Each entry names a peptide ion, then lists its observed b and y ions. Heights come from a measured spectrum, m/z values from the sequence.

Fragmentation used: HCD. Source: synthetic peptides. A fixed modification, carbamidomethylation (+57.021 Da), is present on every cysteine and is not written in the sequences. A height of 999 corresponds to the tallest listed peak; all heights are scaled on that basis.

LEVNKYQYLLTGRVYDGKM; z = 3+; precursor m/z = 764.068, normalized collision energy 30
[150.058 281] y1+, [243.134 999] b2+, [278.153 129] y2+,
[335.175 476] y3+, [342.202 184] b3+, [438.235 72] b7++,
[450.202 62] y4+, [456.245 83] b4+, [513.755 41] y9++,
[519.766 112] b8++, [570.298 69] y10++, [576.308 39] b9++,
[584.340 42] b5+, [626.840 44] y11++, [632.850 15] b10++,
[683.374 276] b11++, [708.371 81] y12++, [712.333 19] y6+,
[747.404 96] b6+, [772.401 71] y13++, [789.936 46] b13++,
[839.470 47] b14++, [853.932 216] y14++, [875.462 162] b7+,
[917.980 149] y15++, [921.001 65] b15++, [925.456 147] y8+,
[975.001 193] y16++, [978.515 290] b16++, [1007.026 114] b17++,
[1024.535 236] y17++, [1026.504 228] y9+, [1038.526 174] b8+,
[1089.057 49] y18++, [1139.588 227] y10+, [1151.609 104] b9+,
[1252.672 66] y11+, [1264.694 36] b10+, [1415.735 55] y12+,
[1543.794 23] y13+

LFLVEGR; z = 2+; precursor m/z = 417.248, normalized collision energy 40
[175.119 328] y1+, [230.629 7] y4++, [232.140 597] y2+,
[261.160 363] b2+, [361.183 295] y3+, [374.244 10] b3+,
[460.251 567] y4+, [573.336 999] y5+, [720.404 279] y6+

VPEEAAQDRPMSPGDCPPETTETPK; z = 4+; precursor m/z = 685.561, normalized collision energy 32
[147.113 188] y1+, [197.128 439] b2+, [244.166 311] y2+,
[326.171 250] b3+, [345.213 141] y3+, [455.214 400] b4+,
[498.741 86] b9++, [500.253 561] y9++, [526.251 283] b5+,
[597.288 169] b6+, [612.788 271] b11++, [656.304 999] b12++,
[733.341 227] b14++, [790.854 964] b15++, [870.869 526] b16++,
[902.447 524] y8+, [996.474 213] b9+, [999.499 219] y9+,
[1224.568 116] b11+, [1311.600 208] b12+

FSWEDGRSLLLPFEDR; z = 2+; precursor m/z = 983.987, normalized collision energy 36
[175.119 774] y1+, [235.108 32] b2+, [290.146 419] y2+,
[419.188 42] y3+, [421.187 12] b3+, [550.230 16] b4+,
[566.257 43] y4+, [651.862 999] y11++, [663.310 577] y5+,
[665.257 12] b5+, [709.375 150] y12++, [773.897 20] y13++,
[776.394 202] y6+, [866.936 41] y14++, [878.379 79] b7+,
[889.478 149] y7+, [910.452 38] y15++, [965.411 39] b8+,
[1002.562 109] y8+, [1078.495 65] b9+, [1089.594 252] y9+,
[1191.579 182] b10+, [1304.663 212] b11+, [1401.716 39] b12+,
[1548.785 12] b13+, [1677.827 35] b14+, [1792.854 40] b15+

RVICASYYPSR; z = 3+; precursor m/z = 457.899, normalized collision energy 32
[175.119 242] y1+, [180.106 81] y3++, [185.134 8] b3++,
[256.177 51] b2+, [261.637 39] y4++, [262.151 65] y2+,
[265.149 70] b4++, [300.668 10] b5++, [344.184 55] b6++,
[359.204 999] y3+, [369.261 312] b3+, [522.267 583] y4+,
[529.292 241] b4+, [600.329 221] b5+, [685.330 381] y5+,
[687.361 306] b6+, [772.362 187] y6+, [843.400 52] y7+,
[850.424 214] b7+, [1013.487 12] b8+

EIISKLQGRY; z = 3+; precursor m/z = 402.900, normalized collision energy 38
[182.081 118] y1+, [243.134 12] b2+, [338.182 19] y2+,
[382.724 112] y6++, [395.204 213] y3+, [426.240 174] y7++,
[482.782 17] y8++, [523.262 534] y4+, [636.346 999] y5+,
[764.441 133] y6+, [851.473 248] y7+

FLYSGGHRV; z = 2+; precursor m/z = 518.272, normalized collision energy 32
[118.086 19] y1+, [234.638 4] y4++, [261.160 318] b2+,
[263.148 29] y5++, [274.187 25] y2+, [306.664 66] y6++,
[388.196 178] y7++, [411.246 26] y3+, [424.223 24] b3+,
[444.738 40] y8++, [459.733 6] b8++, [468.268 54] y4+,
[511.255 7] b4+, [525.289 282] y5+, [612.321 683] y6+,
[762.357 2] b7+, [775.385 999] y7+, [888.469 83] y8+

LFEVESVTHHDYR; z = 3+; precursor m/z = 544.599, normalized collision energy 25
[175.119 17] y1+, [261.160 198] b2+, [338.182 131] y2+,
[364.167 7] y5++, [390.202 60] b3+, [414.691 14] y6++,
[453.209 9] y3+, [464.225 12] y7++, [489.271 16] b4+,
[507.741 55] y8++, [572.263 179] y9++, [590.268 29] y4+,
[618.313 5] b5+, [621.797 300] y10++, [647.807 14] b11++,
[686.318 999] y11++, [705.345 4] b6+, [727.327 20] y5+,
[759.852 315] y12++, [828.375 25] y6+, [927.443 4] y7+,
[1014.475 12] y8+, [1143.518 7] y9+